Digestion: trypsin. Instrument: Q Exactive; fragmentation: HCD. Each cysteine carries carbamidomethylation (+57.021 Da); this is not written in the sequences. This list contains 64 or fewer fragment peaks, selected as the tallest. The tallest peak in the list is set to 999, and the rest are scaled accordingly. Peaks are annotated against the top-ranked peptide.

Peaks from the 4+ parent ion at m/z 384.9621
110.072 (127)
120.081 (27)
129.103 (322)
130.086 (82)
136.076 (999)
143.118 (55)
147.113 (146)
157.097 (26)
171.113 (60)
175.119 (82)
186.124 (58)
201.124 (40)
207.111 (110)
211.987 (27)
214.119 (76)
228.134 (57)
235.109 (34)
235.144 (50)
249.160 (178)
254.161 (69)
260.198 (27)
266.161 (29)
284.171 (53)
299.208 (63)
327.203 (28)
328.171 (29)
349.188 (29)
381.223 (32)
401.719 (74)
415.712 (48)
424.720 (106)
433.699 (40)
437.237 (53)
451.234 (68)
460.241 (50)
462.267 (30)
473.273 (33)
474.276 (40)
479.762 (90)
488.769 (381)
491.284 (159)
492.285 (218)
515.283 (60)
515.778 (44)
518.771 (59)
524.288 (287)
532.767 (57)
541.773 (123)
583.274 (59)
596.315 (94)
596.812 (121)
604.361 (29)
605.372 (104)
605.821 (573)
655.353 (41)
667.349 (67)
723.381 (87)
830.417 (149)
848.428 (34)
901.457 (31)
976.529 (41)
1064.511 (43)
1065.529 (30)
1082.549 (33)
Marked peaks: 110.072: H immonium, 129.103: y1-H2O, 130.086: y1-NH3, 136.076: Y immonium, 143.118: a2, 147.113: y1, 157.097: int. GV, 171.113: b2, 207.111: int. YA-CO, 214.119: int. GGV, 228.134: b3, 235.109: int. YA, 254.161: int. PR, 266.161: y2-H2O, 284.171: y2, 299.208: a4, 327.203: b4, 381.223: y3, 437.237: y12^3, 479.762: y9-H2O^2, 488.769: y9^2, 515.283: y10-H2O^2, 515.778: y10-NH3^2, 524.288: y10^2, 596.315: int. PRPSTG, 596.812: y11-H2O^2, 605.821: y11^2, 655.353: y12^2, 723.381: y7, 976.529: y9, 1082.549: b11-NH3
What it could be:
1) LGGVYAPRPSTGPHK (high, 99%)
Formula: C69H109N21O19
Monoisotopic mass: 1535.8209 Da
Share of listed intensity explained: 66%